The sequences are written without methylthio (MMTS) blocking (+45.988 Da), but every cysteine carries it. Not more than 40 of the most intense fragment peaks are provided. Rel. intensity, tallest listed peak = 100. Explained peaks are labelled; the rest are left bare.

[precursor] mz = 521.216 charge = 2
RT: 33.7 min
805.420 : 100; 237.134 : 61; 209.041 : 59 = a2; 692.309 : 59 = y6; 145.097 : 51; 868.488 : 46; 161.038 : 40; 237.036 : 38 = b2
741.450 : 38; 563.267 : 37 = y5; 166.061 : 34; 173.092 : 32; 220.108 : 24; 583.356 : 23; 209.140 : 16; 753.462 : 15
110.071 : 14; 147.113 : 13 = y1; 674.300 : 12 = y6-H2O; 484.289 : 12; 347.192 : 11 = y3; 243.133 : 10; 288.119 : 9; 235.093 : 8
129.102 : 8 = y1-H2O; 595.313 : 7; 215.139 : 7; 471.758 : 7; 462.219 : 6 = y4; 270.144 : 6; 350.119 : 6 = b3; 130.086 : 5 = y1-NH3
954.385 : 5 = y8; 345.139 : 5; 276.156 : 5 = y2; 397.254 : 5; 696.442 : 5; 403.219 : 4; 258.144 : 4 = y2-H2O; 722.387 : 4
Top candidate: SCLETDAEK
Assignment confidence: confident
Calculated mass: 1040.4154 Da
Bonds covered: 8 of 8
Source protein: Peroxisomal carnitine O-octanoyltransferase (Crot, P11466)
Residues: 583-591
Neutral mass: 1040.417 Da
Order not shown by the fragments: none
Looks chimeric with: TADGIVSHLK [z=2] - b2 173.092, b3 288.119, b4 345.139, y3 397.254, y4 484.289, y5 583.356, y6 696.442, y7 753.462, y8 868.488

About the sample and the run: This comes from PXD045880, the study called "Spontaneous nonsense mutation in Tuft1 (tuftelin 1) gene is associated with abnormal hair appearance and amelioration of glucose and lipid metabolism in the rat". The sample was sourced from Rattus norvegicus. The study asks how a spontaneous nonsense mutation in the Tuft1 gene, found in the BXH6 recombinant inbred rat strain, affects glucose and lipid metabolism. Liver proteomes of four wild-type and four Tuft1 mutant BXH6 rats were compared by label-free DDA proteomics. Liver powder solubilised in 1% SDS, reduced with TCEP, alkylated with MMTS, SP4 cleanup, Lys-C/trypsin digestion, C18 desalting; 50 cm C18 nanoLC, 120 min gradient, Orbitrap Exploris 480 DDA with FAIMS (-40/-60 V). Experimental condition: strain: BXH6 recombinant inbred; material: liver; genotype: wild type. Digest: trypsin. For these measurements the instrument was Orbitrap Exploris 480 and fragmentation was done by HCD.